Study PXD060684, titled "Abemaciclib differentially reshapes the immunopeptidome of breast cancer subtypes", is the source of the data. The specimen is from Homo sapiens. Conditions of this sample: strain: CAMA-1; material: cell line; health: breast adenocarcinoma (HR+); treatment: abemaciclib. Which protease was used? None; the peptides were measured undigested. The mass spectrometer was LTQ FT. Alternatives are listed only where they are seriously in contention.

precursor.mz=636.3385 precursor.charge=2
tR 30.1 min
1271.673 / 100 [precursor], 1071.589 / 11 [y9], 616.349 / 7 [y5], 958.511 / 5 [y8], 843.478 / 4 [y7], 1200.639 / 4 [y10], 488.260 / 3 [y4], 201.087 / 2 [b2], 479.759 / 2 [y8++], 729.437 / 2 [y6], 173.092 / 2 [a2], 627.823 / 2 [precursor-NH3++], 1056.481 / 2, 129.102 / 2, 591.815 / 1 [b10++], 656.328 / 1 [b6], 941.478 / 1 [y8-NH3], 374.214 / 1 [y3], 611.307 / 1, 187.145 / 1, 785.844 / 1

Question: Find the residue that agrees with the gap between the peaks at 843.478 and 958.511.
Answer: The gap amounts to 115.033; the matching residue is aspartate (D) at residue mass 115.027.

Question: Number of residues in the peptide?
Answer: Number of residues: 11.

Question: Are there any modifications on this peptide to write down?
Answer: No modification to report.

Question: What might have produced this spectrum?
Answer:
  AEIDNIKNQRA	99%